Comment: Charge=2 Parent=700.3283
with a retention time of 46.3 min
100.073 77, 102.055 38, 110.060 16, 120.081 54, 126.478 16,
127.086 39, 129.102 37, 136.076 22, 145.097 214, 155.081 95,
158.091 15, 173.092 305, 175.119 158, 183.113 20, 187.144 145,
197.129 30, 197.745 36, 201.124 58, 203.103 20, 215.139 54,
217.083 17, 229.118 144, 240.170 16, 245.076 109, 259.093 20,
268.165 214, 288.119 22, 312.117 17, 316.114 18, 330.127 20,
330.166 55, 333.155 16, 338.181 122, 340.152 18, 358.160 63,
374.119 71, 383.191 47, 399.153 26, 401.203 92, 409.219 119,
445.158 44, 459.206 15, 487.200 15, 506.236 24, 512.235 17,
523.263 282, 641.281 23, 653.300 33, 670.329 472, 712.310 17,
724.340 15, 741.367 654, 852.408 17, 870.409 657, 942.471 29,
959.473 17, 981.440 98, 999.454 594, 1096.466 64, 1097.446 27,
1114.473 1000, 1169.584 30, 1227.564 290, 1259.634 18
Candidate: ATLDEEAFNAYR (99%)
Precursor mass error: +0.3 ppm | Source protein: Fatty acid synthase subunit alpha (SMACR_00841, A0A8S8ZM27) | Location: 1191-1202 | Protein's organism: Sordaria macrospora | Neutral mass: 1398.642 Da | Specificity: one end was not made by the enzyme | Order not fixed by the main ion series: A1-T2
Matched peaks:
102.06: imm(E)
120.08: imm(F)
136.08: imm(Y)
145.10: a2
155.08: b2-H2O
158.09: y1-NH3
173.09: b2
175.12: y1
187.14: int. TL-CO
197.13: int. TL-H2O
201.12: int. LD-CO
215.14: int. TL
217.08: int. DE-CO
229.12: int. LD
245.08: int. DE
259.09: int. EE
268.17: b3-H2O
312.12: int. EEA-H2O
330.13: int. EEA
330.17: int. TLD
333.16: int. AFN
338.18: y2
340.15: int. LDE-H2O
358.16: int. LDE
374.12: int. DEE
383.19: b4-H2O
401.20: b4
409.22: y3
445.16: int. DEEA
459.21: int. TLDE
487.20: int. LDEE
506.24: y4-NH3
512.24: b5-H2O
523.26: y4
641.28: b6-H2O
653.30: y5-NH3
670.33: y5
712.31: b7-H2O
724.34: y6-NH3
741.37: y6
870.41: y7
981.44: y8-H2O
999.45: y8
1096.47: y9-H2O
1097.45: y9-NH3
1114.47: y9
1227.56: y10

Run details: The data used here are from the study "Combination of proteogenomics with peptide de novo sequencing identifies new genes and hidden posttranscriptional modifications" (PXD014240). Biological source: Sordaria macrospora. Sample details: strain: R19027 (wild type); genotype: wild type; genome: PRJNA391581; material: mycelium; time: 7 days; medium: BMM liquid medium; method: trypsin digestion, pH 8. The digest was prepared with trypsin.